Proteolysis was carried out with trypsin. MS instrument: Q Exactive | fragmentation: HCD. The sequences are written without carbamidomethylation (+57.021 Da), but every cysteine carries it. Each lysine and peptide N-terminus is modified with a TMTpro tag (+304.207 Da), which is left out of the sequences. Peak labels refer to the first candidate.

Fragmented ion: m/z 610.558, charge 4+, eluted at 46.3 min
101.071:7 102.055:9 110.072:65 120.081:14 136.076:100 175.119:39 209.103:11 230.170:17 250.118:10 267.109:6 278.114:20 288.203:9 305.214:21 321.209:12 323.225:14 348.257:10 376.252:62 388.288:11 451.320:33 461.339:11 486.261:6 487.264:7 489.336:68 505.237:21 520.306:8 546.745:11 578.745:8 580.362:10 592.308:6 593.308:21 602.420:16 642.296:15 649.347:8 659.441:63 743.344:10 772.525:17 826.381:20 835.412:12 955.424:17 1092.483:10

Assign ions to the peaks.
102.055 = immonium E; 110.072 = immonium H; 136.076 = immonium Y; 175.119 = y(1); 209.103 = internal AH; 250.118 = internal YN-CO; 267.109 = internal HE; 278.114 = internal YN; 305.214 = tag ion; 348.257 = a(1); 376.252 = b(1); 461.339 = a(2); 489.336 = b(2); 505.237 = y(5); 546.745 = y(10)-CH4SO 2+; 578.745 = y(10) 2+; 602.420 = b(3); 642.296 = y(6); 659.441 = b(4); 743.344 = y(7); 772.525 = b(5); 826.381 = y(8)-CH4SO; 955.424 = y(9)-CH4SO; 1092.483 = y(10)-CH4SO

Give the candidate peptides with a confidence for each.
AIIGLYNYAHEM(ox)THGASDR (prob. 0.99)

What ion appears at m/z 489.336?
At m/z 489.336 the ion is b(2), which denotes the first 2 residues (AI), charge 1+.

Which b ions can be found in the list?
b1, b2, b3, b4 and b5.

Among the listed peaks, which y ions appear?
y1, y5, y6, y7 and y10.

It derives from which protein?
Nck-associated protein 1 (NCKAP1, Q9Y2A7), residues 155 to 173.